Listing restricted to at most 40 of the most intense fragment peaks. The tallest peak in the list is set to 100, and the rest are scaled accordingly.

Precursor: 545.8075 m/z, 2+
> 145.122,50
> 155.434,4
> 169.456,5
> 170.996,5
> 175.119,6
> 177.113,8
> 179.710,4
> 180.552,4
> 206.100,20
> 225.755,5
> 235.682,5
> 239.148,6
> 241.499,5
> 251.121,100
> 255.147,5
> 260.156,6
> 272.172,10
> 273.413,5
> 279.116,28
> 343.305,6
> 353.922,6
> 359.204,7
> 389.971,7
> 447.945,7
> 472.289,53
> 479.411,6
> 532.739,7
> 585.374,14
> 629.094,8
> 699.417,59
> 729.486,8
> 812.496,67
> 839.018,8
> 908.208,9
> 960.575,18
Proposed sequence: MFLNLLSPR
Confidence in the match: secure, 99%
Close rivals: -
Error: -0.0 ppm
Bond coverage: 7 of 8
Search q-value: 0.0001
Protein match: GTP-binding protein 1 (Gtpbp1, O08582)
Protein positions: 378-386
Organism: Mus musculus
Stretches of unproven order: M1-F2
Fragment ions: 251.12 (a2), 812.50 (y7), 699.42 (y6), 472.29 (y4), 279.12 (b2), 585.37 (y5), 272.17 (y2), 359.20 (y3), 175.12 (y1), 255.15 (y2-17)

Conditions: The origin of the sample is Mus musculus. Recorded for this sample: material: RNA pull-down eluate from differentiated neuronal cell lysate; extract: desthiobiotinylated RNA affinity purification. Protease for the digest: trypsin. The measurements were made on Q Exactive HF. Charge deconvolution was applied to those fragments whose charge was readable.